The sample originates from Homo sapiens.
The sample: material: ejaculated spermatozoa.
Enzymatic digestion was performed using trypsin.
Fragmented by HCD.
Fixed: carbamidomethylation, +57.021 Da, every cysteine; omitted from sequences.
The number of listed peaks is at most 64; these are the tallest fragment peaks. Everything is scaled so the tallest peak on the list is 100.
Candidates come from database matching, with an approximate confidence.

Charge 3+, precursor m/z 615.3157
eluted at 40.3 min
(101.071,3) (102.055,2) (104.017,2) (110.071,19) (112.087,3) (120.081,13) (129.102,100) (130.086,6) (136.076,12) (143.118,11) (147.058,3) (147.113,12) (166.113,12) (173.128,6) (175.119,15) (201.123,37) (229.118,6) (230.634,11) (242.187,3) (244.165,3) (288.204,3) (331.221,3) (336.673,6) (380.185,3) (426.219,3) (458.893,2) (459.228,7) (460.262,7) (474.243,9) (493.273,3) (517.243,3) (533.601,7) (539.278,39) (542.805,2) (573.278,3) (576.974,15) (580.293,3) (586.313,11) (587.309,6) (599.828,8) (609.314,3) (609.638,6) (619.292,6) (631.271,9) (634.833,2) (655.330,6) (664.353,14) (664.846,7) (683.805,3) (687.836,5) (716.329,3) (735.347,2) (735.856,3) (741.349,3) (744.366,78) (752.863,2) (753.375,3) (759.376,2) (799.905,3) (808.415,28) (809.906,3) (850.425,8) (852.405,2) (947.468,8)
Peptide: DLKCENVLLSPDERR, probability 99%
PTMs: only the fixed ones; Chemical formula: C76H130N24O27S; Precursor error: -0.3 ppm; Explained intensity: 50%; Backbone bonds with an ion: 12 of 14; Protein: Testis-specific serine/threonine-protein kinase 6 (TSSK6, Q9BXA6); Position in protein: 135-149; Taxon: Homo sapiens; Measured neutral mass: 1842.925 Da; Order taken from the database: P11-D12
Annotation: 102.055 -> Imm-E | 112.087 -> Imm-R-NH3 | 166.113 -> y2++ | 175.119 -> y1 | 201.123 -> a2 | 229.118 -> b2 | 230.634 -> y3++ | 242.187 -> int. LK | 331.221 -> y2 | 336.673 -> y5++ | 380.185 -> y6++ | 460.262 -> y3 | 493.273 -> y8++ | 517.243 -> b4 | 539.278 -> y13+++ | 542.805 -> y9++ | 576.974 -> y14+++ | 599.828 -> y10++ | 609.314 -> precursor-H2O+++ | 609.638 -> precursor-NH3+++ | 664.353 -> y11++ | 735.856 -> y12-NH3++ | 744.366 -> y12++ | 759.376 -> y6 | 799.905 -> y13-NH3++ | 808.415 -> y13++